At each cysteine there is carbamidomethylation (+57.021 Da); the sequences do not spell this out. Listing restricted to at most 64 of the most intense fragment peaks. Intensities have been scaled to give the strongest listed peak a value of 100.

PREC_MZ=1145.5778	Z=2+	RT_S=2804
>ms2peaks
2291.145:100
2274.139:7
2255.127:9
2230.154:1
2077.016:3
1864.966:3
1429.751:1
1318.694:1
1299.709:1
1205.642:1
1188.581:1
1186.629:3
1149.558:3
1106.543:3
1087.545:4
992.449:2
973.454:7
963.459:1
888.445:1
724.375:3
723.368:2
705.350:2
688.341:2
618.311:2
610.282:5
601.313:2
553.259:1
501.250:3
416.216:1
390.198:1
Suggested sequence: TLNSTTSTGEIVISYLGYENK, 90%
Monoisotopic mass: 2289.1376 Da
Mass error: +1.5 ppm
Explained intensity: 15%
Bonds covered: 9 of 20
Protein: TonB-dependent Receptor Plug Domain (SAMN05444388_10978, A0A1M5S0F2)
Residues: 60-80
Protein's organism: Flavobacterium johnsoniae
Observed mass: 2289.141 Da
Order taken from the database: T1-S4, T8-E10, I11-I13, S14-Y15, E19-K21
Fragment ions:
y8 973.454
y5 610.282
b11-H2O 1087.545
b10 992.449
b7 705.350
y6 723.368
b6 618.311
b4 416.216
y4 553.259
y3 390.198

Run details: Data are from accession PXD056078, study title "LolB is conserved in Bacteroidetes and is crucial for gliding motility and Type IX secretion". The biological source of the sample is Flavobacterium johnsoniae. Proteolytic enzyme: trypsin. The peptides were measured on timsTOF Pro.